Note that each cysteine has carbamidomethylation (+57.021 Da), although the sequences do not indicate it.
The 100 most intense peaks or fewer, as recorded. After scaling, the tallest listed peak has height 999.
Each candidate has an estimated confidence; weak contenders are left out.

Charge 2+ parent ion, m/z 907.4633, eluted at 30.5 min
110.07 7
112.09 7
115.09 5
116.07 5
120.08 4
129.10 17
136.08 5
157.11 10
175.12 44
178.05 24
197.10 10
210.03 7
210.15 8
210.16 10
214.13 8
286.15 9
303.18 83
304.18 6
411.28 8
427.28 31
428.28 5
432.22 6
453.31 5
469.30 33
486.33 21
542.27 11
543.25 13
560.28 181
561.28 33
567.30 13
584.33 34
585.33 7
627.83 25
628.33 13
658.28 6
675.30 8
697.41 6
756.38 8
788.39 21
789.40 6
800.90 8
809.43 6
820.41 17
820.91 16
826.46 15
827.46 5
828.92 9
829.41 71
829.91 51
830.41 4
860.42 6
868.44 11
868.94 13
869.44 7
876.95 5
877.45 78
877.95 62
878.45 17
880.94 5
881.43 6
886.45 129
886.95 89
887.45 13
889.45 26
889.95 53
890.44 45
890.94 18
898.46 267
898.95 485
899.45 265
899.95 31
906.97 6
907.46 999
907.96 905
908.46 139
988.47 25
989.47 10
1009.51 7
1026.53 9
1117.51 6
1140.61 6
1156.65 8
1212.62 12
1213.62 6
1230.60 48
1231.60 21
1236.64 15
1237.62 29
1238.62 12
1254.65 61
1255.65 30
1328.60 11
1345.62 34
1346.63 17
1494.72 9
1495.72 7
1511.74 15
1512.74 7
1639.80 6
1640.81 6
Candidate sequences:
1. GRVRDLEAELDQEQR: very strong, 99%
Modifications: none | Chemical formula: C73H124N26O28 | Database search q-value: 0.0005 | Cleavage: one end was not made by the enzyme
Annotated peaks:
m/z 907.46: precursor^2+
m/z 907.96: precursor^2+ isotope
m/z 898.95: precursor-NH3^2+
m/z 898.46: precursor-H2O^2+
m/z 899.45: precursor-NH3^2+ isotope
m/z 560.28: y4
m/z 908.46: precursor^2+ 2nd isotope
m/z 303.18: y2
m/z 1254.65: b11
m/z 1230.60: y10
m/z 175.12: y1
m/z 584.33: b5
m/z 1345.62: y11
m/z 561.28: y4 isotope
m/z 469.30: b4
m/z 899.95: precursor-NH3^2+ 2nd isotope
m/z 1255.65: b11 isotope
m/z 1237.62: b11-NH3
m/z 627.83: b11^2+
m/z 988.47: y8
m/z 1231.60: y10 isotope
m/z 788.39: y6
m/z 820.41: b14^2+
m/z 1346.63: y11 isotope
m/z 820.91: b14^2+ isotope
m/z 1236.64: b11-H2O
m/z 826.46: b7
m/z 1511.74: b13
m/z 543.25: y4-NH3
m/z 628.33: b11^2+ isotope
m/z 567.30: b5-NH3
m/z 1238.62: b11-NH3 isotope
m/z 542.27: y4-H2O
m/z 1328.60: y11-NH3
m/z 197.10: b2-NH3
m/z 157.11: y1-H2O
m/z 989.47: y8 isotope
m/z 1494.72: b13-NH3
m/z 1026.53: b9
m/z 286.15: y2-NH3
m/z 800.90: y13^2+
m/z 214.13: b2
m/z 675.30: y5
m/z 756.38: b13^2+
m/z 112.09: Imm-R-NH3
m/z 1512.74: b13 isotope
m/z 1495.72: b13-NH3 isotope
m/z 585.33: b5 isotope
m/z 1009.51: b9-NH3
m/z 809.43: b7-NH3
m/z 658.28: y5-NH3
m/z 697.41: b6
m/z 1639.80: b14
m/z 304.18: y2 isotope
m/z 1640.81: b14 isotope
m/z 789.40: y6 isotope
m/z 432.22: y3
m/z 1117.51: y9
m/z 827.46: b7 isotope

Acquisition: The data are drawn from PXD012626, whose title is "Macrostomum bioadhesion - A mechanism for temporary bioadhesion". Sample origin: Macrostomum lignano. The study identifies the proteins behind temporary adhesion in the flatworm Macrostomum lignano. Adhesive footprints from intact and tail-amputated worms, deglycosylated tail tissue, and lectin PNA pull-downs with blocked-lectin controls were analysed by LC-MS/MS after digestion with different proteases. Recorded for this sample: strain: DV1; material: tail tissue; extract: deglycosylated. Protein digestion was performed with Lys-N. MS instrument: Q Exactive | fragmentation: HCD.